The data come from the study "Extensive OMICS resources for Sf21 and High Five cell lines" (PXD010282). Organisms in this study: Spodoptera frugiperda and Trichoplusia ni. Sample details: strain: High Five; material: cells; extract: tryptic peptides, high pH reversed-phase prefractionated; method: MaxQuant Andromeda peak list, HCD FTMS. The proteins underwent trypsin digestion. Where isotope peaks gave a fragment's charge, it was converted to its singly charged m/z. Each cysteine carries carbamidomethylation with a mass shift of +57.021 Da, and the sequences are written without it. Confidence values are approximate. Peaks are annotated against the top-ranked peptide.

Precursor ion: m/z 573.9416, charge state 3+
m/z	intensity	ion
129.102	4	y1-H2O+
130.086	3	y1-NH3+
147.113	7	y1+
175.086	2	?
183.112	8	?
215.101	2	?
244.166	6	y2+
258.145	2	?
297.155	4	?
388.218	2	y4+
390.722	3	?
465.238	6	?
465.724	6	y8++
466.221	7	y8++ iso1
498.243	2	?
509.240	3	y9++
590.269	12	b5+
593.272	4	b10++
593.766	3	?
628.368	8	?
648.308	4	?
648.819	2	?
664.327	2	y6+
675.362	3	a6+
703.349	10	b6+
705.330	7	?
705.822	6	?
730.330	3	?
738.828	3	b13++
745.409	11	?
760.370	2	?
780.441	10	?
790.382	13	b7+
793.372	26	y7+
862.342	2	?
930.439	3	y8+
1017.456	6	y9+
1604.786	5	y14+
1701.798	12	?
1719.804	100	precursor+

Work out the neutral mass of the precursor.
By the relation M = (m/z − 1.00728) × 3, M is 1718.803 Da.

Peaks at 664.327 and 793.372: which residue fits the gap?
The separation is 129.045, consistent with glutamate (E) at residue mass 129.043.

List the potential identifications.
DRNGFISHEEFSGPK, 0.99

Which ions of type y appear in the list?
y1, y2, y4, y6, y7, y8, y9 and y14.

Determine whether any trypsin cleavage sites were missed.
After R2; 1 in total.

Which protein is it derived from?
peptidylprolyl isomerase (LOC113506142, A0A7E5WX97, Trichoplusia ni), residues 166 to 180.